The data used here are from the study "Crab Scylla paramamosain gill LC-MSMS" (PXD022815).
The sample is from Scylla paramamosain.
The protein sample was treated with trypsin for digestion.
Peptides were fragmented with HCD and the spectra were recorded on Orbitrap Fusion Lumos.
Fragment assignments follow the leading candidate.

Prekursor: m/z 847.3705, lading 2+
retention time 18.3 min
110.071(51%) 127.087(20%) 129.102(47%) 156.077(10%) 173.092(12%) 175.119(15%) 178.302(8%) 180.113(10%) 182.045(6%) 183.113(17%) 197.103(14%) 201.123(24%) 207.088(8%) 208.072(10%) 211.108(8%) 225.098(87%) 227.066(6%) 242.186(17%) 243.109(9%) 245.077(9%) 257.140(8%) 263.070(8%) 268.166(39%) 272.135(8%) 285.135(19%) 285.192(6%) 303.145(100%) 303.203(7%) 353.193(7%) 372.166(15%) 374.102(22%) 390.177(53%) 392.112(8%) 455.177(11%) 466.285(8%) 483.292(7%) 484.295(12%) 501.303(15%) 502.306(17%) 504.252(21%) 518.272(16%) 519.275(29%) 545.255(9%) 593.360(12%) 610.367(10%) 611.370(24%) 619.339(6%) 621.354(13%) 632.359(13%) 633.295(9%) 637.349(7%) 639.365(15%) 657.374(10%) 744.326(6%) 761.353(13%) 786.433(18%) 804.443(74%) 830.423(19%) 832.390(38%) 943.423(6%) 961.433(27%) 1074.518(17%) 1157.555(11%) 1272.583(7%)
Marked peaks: 175.119 [y1], 504.252 [y4], 633.295 [y5], 761.353 [y6], 832.390 [y7], 961.433 [y8], 1074.518 [y9], 272.135 [y2-NH3], 744.326 [y6-NH3], 943.423 [y8-H2O], 1157.555 [y10-CH4SO], 1272.583 [y11-CH4SO], 211.108 [b2-H2O], 455.177 [b4-H2O], 201.123 [a2]
Candidates:
1. EVEDM(+15.99)LEAQESQNR - 0.99
Modifications: oxidation on M5; Elemental formula: C66H108N20O30S; Intensity explained: 19%; Cleavages seen: 7 of 13